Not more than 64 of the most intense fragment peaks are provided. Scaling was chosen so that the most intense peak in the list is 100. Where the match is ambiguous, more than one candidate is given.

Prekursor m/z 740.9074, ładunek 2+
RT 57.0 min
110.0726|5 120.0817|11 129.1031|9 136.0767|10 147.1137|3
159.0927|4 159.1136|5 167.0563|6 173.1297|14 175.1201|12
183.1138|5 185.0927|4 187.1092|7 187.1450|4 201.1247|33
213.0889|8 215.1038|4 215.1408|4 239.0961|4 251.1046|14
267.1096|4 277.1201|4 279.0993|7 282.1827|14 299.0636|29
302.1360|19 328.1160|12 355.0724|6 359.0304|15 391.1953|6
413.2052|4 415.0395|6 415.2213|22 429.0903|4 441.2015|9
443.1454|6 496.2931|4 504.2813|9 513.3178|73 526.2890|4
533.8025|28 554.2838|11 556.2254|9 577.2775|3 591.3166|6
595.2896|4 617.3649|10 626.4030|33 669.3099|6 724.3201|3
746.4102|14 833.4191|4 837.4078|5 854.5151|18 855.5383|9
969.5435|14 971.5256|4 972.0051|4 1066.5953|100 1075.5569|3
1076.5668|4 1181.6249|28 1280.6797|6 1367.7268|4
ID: ISVDPDDILPGALR
Estimated probability: 0.99
Calculated monoisotopic mass: 1479.7933 Da | Precursor mass error: +4.7 ppm | Explained intensity: 67% | Bond coverage: 9 of 13 | Protein: Ethanolamine kinase 2 (ETNK2, Q9NVF9) | Residues: 56-69 | Order not fixed by the main ion series: D7-I8, P10-L13
Marked peaks: 175.1201 -> y1; 513.3178 -> y5; 626.4030 -> y6; 854.5151 -> y8; 969.5435 -> y9; 1066.5953 -> y10; 533.8025 -> y10^2; 1181.6249 -> y11; 591.3166 -> y11^2; 1367.7268 -> y13; 201.1247 -> b2; 415.2213 -> b4; 496.2931 -> y5-NH3; 183.1138 -> b2-H2O; 282.1827 -> b3-H2O; 724.3201 -> b7-H2O; 837.4078 -> b8-H2O; 173.1297 -> a2; 159.1136 -> SV-CO internal; 185.0927 -> DP-CO internal; 187.1092 -> SV internal; 213.0889 -> DP internal; 215.1038 -> VD internal; 302.1360 -> SVD internal; 328.1160 -> DPD internal; 441.2015 -> PDDI internal; 443.1454 -> DPDD internal; 554.2838 -> PDDIL internal

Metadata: Organism: Homo sapiens. Fragmented by HCD.